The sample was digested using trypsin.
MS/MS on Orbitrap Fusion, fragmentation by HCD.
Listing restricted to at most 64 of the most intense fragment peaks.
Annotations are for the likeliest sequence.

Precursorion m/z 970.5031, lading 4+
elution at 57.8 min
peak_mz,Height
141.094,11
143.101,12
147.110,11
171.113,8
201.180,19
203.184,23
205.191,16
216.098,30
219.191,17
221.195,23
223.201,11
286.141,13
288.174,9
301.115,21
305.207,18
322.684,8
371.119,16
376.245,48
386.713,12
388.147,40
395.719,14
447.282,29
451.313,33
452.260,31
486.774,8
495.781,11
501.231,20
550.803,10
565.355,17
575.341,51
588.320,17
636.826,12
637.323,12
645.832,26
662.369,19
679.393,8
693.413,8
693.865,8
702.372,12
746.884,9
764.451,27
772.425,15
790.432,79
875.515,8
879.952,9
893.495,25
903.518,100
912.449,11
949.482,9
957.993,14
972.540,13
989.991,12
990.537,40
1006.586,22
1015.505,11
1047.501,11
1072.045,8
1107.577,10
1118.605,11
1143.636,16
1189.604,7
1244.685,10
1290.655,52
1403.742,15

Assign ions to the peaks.
451.313: y1, 565.355: y2, 693.413: y3, 764.451: y4, 893.495: y5, 1006.586: y6, 1143.636: y7, 1244.685: y8, 746.884: y10 2+, 989.991: y15 2+, 1047.501: y16 2+, 376.245: b1, 447.282: b2, 575.341: b3, 662.369: b4, 790.432: b5, 903.518: b6, 990.537: b7, 1118.605: b8, 1290.655: b10, 1403.742: b11, 957.993: y15-CH4SO 2+, 1015.505: y16-CH4SO 2+, 772.425: b5-H2O, 972.540: b7-H2O, 875.515: a6, 171.113: internal VA, 216.098: internal QS, 286.141: internal GDL, 301.115: internal QGD, 388.147: internal SQGD

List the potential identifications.
[iTRAQ8plex]-AAQSQLSQGDLVVAIDGVNTDTM[Oxidation]THLEAQNK[iTRAQ8plex]
Confidence in the match: 0.99

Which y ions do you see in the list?
y1, y2, y3, y4, y5, y6, y7, y8, y10, y15 and y16.

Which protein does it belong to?
LIM domain binding 3 (LDB3, A0A8D1NJ73), residues 38 to 68 (shared; other genes: 11).

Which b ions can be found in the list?
b1, b2, b3, b4, b5, b6, b7, b8, b10 and b11.

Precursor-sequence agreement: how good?
We calculate m/z 970.5058, so the error is -2.8 ppm.